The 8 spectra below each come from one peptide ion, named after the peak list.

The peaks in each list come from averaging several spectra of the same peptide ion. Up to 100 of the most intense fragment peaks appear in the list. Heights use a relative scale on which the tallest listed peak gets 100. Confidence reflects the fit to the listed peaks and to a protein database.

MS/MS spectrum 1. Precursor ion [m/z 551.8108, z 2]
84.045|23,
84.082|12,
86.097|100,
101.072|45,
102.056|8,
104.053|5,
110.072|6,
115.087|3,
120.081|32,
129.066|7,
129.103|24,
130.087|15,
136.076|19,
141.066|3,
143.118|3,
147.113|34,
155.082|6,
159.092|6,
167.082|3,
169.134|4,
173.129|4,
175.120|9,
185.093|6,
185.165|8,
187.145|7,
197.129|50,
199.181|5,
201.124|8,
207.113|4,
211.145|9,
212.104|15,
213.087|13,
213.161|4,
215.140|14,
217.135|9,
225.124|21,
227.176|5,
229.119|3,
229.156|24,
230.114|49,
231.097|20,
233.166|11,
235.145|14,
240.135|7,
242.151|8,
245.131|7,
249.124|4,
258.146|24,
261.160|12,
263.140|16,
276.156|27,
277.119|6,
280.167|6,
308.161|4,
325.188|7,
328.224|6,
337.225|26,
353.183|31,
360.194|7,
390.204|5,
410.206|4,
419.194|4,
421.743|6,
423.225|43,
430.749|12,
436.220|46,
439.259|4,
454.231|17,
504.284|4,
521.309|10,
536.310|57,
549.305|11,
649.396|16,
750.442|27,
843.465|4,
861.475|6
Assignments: 84.045 is a_1, 84.082 is immonium K-NH3, 86.097 is immonium L/I, 101.072 is immonium Q, 102.056 is immonium E, 120.081 is immonium F, 129.103 is y_1-H2O, 130.087 is y_1-NH3, 147.113 is y_1, 187.145 is internal-TI-CO, 197.129 is a_2, 199.181 is internal-IL-CO, 207.113 is b_2-H2O, 212.104 is internal-QT-H2O, 215.140 is internal-TI, 225.124 is b_2, 227.176 is internal-IL, 230.114 is internal-QT, 233.166 is internal-LF-CO, 242.151 is internal-LQ, 249.124 is internal-FE-CO, 258.146 is y_2-H2O, 261.160 is internal-LF, 276.156 is y_2, 277.119 is internal-FE, 328.224 is internal-TIL, 353.183 is b_3, 390.204 is internal-LFE, 423.225 is y_3, 430.749 is y_7-H2O²⁺, 436.220 is b_4-H2O, 454.231 is b_4, 536.310 is y_4, 549.305 is b_5-H2O, 649.396 is y_5, 750.442 is y_6, 861.475 is y_7-NH3
First choice: Q(-17.03)LQTILFEK [secure]
Explained intensity: 73%
Cleavages seen: 7 of 8
From protein: DNA polymerase I (polA, P00582)
Residues the ladder does not order: Q1-L2

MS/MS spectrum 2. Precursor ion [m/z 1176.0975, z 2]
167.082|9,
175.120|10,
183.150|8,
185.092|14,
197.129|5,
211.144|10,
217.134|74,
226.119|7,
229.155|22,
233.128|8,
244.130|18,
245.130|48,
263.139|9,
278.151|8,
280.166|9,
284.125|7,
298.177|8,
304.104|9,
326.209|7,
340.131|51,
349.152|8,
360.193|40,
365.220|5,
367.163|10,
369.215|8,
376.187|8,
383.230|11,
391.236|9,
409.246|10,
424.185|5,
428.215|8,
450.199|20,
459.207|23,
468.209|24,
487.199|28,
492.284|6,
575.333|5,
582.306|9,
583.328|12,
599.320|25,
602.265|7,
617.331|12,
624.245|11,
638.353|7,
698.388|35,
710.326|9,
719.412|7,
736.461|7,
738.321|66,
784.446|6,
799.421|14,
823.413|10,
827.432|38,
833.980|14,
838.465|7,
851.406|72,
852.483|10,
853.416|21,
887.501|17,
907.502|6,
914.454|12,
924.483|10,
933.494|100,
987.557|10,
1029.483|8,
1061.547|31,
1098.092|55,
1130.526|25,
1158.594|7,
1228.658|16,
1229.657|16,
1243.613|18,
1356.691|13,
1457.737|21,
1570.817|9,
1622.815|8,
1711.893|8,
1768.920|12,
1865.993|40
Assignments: 175.120 is y_1, 284.125 is b_3, 340.131 is internal-DSH, 367.163 is b_4-H2O, 409.246 is internal-PPTL, 468.209 is b_5-H2O, 575.333 is y_4, 799.421 is y_6, 827.432 is y_14-H2O²⁺, 914.454 is y_7, 924.483 is y_16-H2O²⁺, 933.494 is y_16²⁺, 1029.483 is y_8, 1130.526 is y_9, 1243.613 is y_10, 1356.691 is y_11, 1457.737 is y_12, 1570.817 is y_13, 1622.815 is b_16-NH3, 1768.920 is y_15, 1865.993 is y_16
First choice: Q(-17.03)ATTTPPTLTLITDDSHWTLR [secure]
Explained intensity: 32%
Cleavages seen: 13 of 20
From protein: Exopolyphosphatase (ppx, P0AFL6)
Residues the ladder does not order: Q1-T3, P7-T8, S16-H17, W18-L20

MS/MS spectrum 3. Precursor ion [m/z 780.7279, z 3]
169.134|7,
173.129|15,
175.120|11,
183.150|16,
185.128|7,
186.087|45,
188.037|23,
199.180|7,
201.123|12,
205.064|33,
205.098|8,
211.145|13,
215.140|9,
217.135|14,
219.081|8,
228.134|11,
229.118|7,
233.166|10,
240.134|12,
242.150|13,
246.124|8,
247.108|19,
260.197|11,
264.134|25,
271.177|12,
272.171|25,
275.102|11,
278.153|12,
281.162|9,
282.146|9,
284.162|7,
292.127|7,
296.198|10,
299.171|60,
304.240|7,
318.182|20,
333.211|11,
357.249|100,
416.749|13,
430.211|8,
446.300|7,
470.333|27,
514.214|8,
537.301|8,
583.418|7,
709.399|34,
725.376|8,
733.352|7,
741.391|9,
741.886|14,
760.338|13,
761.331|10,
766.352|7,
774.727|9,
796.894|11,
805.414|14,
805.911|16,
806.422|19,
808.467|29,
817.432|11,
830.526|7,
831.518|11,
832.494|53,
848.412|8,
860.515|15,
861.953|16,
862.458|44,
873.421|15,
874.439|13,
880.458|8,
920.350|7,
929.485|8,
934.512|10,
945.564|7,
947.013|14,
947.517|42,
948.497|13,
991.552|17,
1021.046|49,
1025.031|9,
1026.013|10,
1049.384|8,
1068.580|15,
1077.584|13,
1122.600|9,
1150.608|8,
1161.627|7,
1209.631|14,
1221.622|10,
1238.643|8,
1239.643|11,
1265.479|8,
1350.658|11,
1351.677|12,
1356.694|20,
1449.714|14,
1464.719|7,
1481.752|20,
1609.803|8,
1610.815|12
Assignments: 264.134 is a_2, 275.102 is b_2-NH3, 278.153 is y_2, 292.127 is b_2, 725.376 is y_12²⁺, 760.338 is b_7-H2O, 761.331 is b_7-NH3, 774.727 is precursor-H2O³⁺, 806.422 is y_6, 817.432 is y_14²⁺, 873.421 is b_8-H2O, 874.439 is y_15²⁺, 934.512 is y_7, 1025.031 is y_18²⁺, 1150.608 is y_9, 1221.622 is y_10, 1350.658 is y_11, 1351.677 is y_11 M+1, 1449.714 is y_12
First choice: QYGPFNAIVEATDKTWQLMK [probable]
Explained intensity: 15%
Cleavages seen: 10 of 19
From protein: Regulator of sigma-E protease RseP (rseP, P0AEH1)
Residues the ladder does not order: Q1-Y2, G3-F5, A7-I8, T12-D13, T15-L18, M19-K20

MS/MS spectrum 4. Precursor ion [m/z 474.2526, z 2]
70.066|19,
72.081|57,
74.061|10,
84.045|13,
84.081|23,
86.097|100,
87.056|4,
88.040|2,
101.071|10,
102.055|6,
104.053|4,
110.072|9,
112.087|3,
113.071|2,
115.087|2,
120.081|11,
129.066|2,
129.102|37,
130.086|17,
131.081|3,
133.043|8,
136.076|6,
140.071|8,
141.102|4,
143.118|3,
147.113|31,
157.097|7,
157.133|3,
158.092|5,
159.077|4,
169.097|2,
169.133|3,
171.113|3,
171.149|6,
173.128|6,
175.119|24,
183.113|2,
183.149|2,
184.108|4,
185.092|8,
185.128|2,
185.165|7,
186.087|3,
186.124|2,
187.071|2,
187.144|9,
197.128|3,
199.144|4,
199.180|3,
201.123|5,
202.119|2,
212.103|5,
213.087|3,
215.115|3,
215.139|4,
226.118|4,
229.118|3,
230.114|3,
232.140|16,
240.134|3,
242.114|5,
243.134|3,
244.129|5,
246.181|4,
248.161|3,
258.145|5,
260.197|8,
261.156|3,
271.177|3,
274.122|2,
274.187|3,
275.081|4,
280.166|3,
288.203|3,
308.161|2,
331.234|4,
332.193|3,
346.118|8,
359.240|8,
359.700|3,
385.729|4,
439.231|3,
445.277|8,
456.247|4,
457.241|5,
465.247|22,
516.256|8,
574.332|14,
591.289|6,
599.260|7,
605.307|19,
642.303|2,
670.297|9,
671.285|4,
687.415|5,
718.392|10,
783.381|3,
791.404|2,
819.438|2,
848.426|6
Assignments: 74.061 is immonium T, 84.045 is immonium Q-NH3, 84.081 is immonium K-NH3, 86.097 is immonium L/I, 87.056 is immonium N, 101.071 is a_1, 129.102 is y_1-H2O, 130.086 is y_1-NH3, 133.043 is immonium C(cam), 147.113 is y_1, 202.119 is a_2, 212.103 is b_2-H2O, 213.087 is b_2-NH3, 230.114 is b_2, 260.197 is y_2, 331.234 is y_3, 346.118 is internal-C(+57.02)NA, 359.700 is y_6²⁺, 445.277 is y_4, 465.247 is precursor-H2O²⁺, 599.260 is b_5-H2O, 605.307 is y_5, 670.297 is b_6-H2O, 671.285 is b_6-NH3, 718.392 is y_6, 783.381 is b_7-H2O, 819.438 is y_7
First choice: QTLC(+57.02)NALK [secure]
Explained intensity: 47%
Cleavages seen: 7 of 7
From protein: Protein YdhQ (ydhQ, P77552)
Residues the ladder does not order: none

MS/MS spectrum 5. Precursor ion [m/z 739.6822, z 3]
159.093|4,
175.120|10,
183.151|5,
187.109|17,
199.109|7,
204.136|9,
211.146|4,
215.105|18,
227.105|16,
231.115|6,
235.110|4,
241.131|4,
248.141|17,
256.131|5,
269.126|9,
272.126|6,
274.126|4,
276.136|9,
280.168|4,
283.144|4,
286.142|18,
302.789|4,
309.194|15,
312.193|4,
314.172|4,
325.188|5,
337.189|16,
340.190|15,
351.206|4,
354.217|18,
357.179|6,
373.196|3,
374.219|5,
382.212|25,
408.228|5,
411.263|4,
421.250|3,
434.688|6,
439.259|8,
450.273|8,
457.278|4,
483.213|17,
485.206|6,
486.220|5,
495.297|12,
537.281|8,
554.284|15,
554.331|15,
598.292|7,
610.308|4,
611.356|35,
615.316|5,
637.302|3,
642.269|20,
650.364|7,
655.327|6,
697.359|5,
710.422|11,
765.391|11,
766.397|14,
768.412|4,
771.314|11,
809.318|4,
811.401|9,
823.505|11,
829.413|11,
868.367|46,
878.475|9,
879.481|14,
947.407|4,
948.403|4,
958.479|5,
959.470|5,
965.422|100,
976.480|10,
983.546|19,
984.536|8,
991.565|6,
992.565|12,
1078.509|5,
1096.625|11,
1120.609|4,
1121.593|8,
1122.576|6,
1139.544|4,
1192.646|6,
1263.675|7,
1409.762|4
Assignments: 175.120 is y_1, 248.141 is a_2, 276.136 is b_2, 340.190 is internal-PEI, 434.688 is y_7²⁺, 439.259 is internal-PEIV, 483.213 is y_8²⁺, 485.206 is b_4-NH3, 554.284 is internal-PEIVD, 598.292 is b_5-NH3, 615.316 is b_5, 642.269 is y_5, 697.359 is b_6-NH3, 771.314 is y_6, 811.401 is b_7-H2O, 829.413 is b_7, 868.367 is y_7, 947.407 is y_8-H2O, 948.403 is y_8-NH3, 958.479 is b_8-H2O, 959.470 is b_8-H2O M+1, 965.422 is y_8, 976.480 is b_8, 1078.509 is y_9, 1139.544 is b_9
First choice: QFPEIVDFYLPPEGC(+57.02)SYR [secure]
Explained intensity: 39%
Cleavages seen: 10 of 17
From protein: 3-octaprenyl-4-hydroxybenzoate carboxy-lyase (ubiD, P0AAB4)
Residues the ladder does not order: Q1-F2, P3-I5, V6-D7, G14-Y17

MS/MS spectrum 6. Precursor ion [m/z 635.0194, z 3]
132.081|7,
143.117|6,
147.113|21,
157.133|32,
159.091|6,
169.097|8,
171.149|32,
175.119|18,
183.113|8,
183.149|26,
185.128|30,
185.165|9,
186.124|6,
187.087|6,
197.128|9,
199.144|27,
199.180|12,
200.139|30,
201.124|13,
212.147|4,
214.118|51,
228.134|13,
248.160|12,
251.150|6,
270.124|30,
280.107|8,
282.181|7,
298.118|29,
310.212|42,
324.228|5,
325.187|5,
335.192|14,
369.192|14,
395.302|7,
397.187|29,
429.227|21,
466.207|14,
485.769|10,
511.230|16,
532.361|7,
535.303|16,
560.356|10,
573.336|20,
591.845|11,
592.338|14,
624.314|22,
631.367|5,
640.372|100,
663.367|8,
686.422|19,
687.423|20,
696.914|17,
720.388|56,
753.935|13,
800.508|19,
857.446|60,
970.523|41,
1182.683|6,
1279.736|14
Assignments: 147.113 is y_1, 183.113 is internal-LS-H2O, 186.124 is internal-VN-CO, 200.139 is internal-NL-CO, 201.124 is internal-LS, 214.118 is internal-VN, 228.134 is internal-NL, 248.160 is y_2, 251.150 is internal-LH, 270.124 is a_2, 280.107 is b_2-H2O, 298.118 is b_2, 310.212 is internal-PLV, 324.228 is internal-LPL, 325.187 is internal-NLP, 335.192 is y_3, 369.192 is a_3, 397.187 is b_3, 429.227 is y_9²⁺, 485.769 is y_10²⁺, 511.230 is b_4, 535.303 is y_11²⁺, 560.356 is internal-PLVLH, 591.845 is y_12²⁺, 592.338 is y_12²⁺ M+1, 624.314 is b_5, 631.367 is y_13-H2O²⁺, 640.372 is y_13²⁺, 663.367 is y_7, 696.914 is y_14²⁺, 720.388 is y_8, 753.935 is y_15²⁺, 857.446 is y_9, 970.523 is y_10, 1182.683 is y_12, 1279.736 is y_13
First choice: Q(-17.03)WVNLPLVLHGASGLSTK [secure]
Explained intensity: 69%
Cleavages seen: 13 of 17
From protein: D-tagatose-1,6-bisphosphate aldolase subunit GatY (gatY, P0C8J6)
Residues the ladder does not order: Q1-W2, A12-L15

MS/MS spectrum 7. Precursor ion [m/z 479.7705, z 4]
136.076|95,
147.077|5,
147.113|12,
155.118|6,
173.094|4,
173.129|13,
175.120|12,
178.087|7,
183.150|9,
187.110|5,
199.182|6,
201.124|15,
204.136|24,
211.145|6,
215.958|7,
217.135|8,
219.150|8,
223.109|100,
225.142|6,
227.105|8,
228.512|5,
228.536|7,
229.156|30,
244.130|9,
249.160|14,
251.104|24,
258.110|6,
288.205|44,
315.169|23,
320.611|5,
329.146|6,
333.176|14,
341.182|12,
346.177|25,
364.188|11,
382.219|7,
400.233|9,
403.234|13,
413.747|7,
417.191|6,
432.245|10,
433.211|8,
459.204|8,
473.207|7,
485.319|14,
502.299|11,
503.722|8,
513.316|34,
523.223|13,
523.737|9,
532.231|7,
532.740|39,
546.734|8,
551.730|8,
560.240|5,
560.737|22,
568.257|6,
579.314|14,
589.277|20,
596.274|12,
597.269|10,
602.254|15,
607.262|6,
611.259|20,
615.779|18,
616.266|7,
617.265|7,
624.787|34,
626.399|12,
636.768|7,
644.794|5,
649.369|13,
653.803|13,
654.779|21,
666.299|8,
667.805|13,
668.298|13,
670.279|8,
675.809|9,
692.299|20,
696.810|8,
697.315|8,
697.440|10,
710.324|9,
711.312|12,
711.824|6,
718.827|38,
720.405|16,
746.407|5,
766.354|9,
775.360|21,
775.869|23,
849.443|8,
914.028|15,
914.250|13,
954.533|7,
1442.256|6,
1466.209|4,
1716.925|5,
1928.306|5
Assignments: 175.120 is y_1, 288.205 is y_2, 382.219 is b_4-H2O, 400.233 is b_4, 403.234 is y_3, 413.747 is b_8²⁺, 485.319 is a_5, 502.299 is y_4, 513.316 is b_5, 626.399 is b_6, 649.369 is y_5, 697.440 is b_7, 720.405 is y_6, 849.443 is y_7, 954.533 is b_9
First choice: RAATILAEQLEAFVDLR [probable]
Explained intensity: 16%
Cleavages seen: 13 of 16
From protein: DNA-directed RNA polymerase subunit alpha (rpoA, P0A7Z4)
Residues the ladder does not order: R1-T4

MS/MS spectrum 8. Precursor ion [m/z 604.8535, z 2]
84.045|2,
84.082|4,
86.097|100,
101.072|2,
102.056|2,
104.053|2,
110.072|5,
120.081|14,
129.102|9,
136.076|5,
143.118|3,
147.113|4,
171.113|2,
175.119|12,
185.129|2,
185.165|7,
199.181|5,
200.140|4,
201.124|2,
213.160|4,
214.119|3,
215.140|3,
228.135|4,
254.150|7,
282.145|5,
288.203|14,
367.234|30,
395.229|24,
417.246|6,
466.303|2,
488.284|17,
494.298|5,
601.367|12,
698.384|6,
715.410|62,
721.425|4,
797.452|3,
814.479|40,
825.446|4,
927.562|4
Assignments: 84.045 is a_1, 86.097 is immonium L/I, 102.056 is immonium E, 143.118 is internal-GI-CO, 171.113 is internal-GI, 175.119 is y_1, 185.129 is internal-LA, 185.165 is internal-IV-CO, 200.140 is internal-NL-CO, 213.160 is internal-IV, 214.119 is internal-VN, 228.135 is internal-NL, 254.150 is a_3, 282.145 is b_3, 288.203 is y_2, 367.234 is a_4, 395.229 is b_4, 417.246 is y_3, 466.303 is a_5, 488.284 is y_4, 494.298 is b_5, 601.367 is y_5, 698.384 is y_6-NH3, 715.410 is y_6, 721.425 is b_7, 797.452 is y_7-NH3, 814.479 is y_7, 927.562 is y_8
First choice: Q(-17.03)GIIVNLAELR [secure]
Explained intensity: 87%
Cleavages seen: 8 of 10
From protein: Probable L,D-transpeptidase YnhG (ynhG, P76193)
Residues the ladder does not order: Q1-I3

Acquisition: The sample was sourced from Escherichia coli. MS2 fragmentation method: HCD.